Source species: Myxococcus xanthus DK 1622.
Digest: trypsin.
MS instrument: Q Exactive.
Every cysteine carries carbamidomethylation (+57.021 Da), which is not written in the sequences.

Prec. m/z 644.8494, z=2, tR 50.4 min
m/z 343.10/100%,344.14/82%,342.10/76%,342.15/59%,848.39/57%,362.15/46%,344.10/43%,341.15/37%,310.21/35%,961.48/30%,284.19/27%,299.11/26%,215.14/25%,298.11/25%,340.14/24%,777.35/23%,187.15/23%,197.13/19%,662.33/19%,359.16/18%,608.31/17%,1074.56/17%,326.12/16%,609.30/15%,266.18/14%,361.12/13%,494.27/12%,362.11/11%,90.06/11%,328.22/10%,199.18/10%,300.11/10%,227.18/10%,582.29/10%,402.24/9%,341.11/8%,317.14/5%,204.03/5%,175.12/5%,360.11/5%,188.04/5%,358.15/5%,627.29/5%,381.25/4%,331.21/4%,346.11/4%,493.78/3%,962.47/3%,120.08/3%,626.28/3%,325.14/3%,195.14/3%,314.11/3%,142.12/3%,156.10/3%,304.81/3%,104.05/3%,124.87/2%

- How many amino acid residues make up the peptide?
  It contains 12 residues.

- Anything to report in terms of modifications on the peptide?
  None.

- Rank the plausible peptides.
  LTLLADMEAGVR, 99%

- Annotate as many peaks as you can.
  * 175.12 = y1
* 331.21 = y3
* 402.24 = y4
* 662.33 = y6
* 777.35 = y7
* 848.39 = y8
* 961.48 = y9
* 1074.56 = y10
* 215.14 = b2
* 328.22 = b3
* 197.13 = b2-18
* 310.21 = b3-18
* 187.15 = a2
* 104.05 = M immonium